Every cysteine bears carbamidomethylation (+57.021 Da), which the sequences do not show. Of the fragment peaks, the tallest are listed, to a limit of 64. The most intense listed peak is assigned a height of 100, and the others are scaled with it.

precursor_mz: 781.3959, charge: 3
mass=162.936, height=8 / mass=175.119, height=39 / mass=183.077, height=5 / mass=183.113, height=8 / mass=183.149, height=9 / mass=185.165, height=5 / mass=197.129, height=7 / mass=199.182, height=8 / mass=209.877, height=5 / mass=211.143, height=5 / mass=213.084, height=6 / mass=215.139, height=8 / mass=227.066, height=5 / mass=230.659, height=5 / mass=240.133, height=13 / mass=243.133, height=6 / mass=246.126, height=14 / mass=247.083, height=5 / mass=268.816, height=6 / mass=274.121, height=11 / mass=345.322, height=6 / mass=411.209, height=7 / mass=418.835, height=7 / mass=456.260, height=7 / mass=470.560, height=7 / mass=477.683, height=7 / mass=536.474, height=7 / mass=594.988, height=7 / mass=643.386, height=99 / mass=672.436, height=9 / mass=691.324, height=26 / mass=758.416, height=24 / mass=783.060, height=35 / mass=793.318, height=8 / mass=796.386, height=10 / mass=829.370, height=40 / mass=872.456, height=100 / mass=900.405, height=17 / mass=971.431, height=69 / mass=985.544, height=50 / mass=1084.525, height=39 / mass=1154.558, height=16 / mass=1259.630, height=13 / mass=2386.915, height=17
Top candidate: EGRLEEDAALCIINDGANILR, near certain
Mods: only the fixed ones; Monoisotopic mass: 2341.1696 Da; Cleavages seen: 10 of 20
Peak assignments:
mass=162.936, height=8 ? / mass=175.119, height=39 y1 / mass=183.077, height=5 ? / mass=183.113, height=8 ? / mass=183.149, height=9 ? / mass=185.165, height=5 ? / mass=197.129, height=7 ? / mass=199.182, height=8 ? / mass=209.877, height=5 ? / mass=211.143, height=5 ? / mass=213.084, height=6 ? / mass=215.139, height=8 internal LE-CO / mass=227.066, height=5 ? / mass=230.659, height=5 ? / mass=240.133, height=13 ? / mass=243.133, height=6 internal LE / mass=246.126, height=14 internal LC-CO / mass=247.083, height=5 ? / mass=268.816, height=6 ? / mass=274.121, height=11 internal LC / mass=345.322, height=6 ? / mass=411.209, height=7 ? / mass=418.835, height=7 ? / mass=456.260, height=7 b4 / mass=470.560, height=7 ? / mass=477.683, height=7 ? / mass=536.474, height=7 ? / mass=594.988, height=7 ? / mass=643.386, height=99 y6 / mass=672.436, height=9 ? / mass=691.324, height=26 ? / mass=758.416, height=24 y7 / mass=783.060, height=35 ? / mass=793.318, height=8 ? / mass=796.386, height=10 ? / mass=829.370, height=40 b7 / mass=872.456, height=100 y8 / mass=900.405, height=17 b8 / mass=971.431, height=69 b9 / mass=985.544, height=50 y9 / mass=1084.525, height=39 b10 / mass=1154.558, height=16 ? / mass=1259.630, height=13 ? / mass=2386.915, height=17 ?

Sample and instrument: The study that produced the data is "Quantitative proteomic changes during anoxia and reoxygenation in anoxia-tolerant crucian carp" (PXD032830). Recorded for this sample: organism: Carassius carassius. Cleavage enzyme: trypsin. Source instrument: Q Exactive.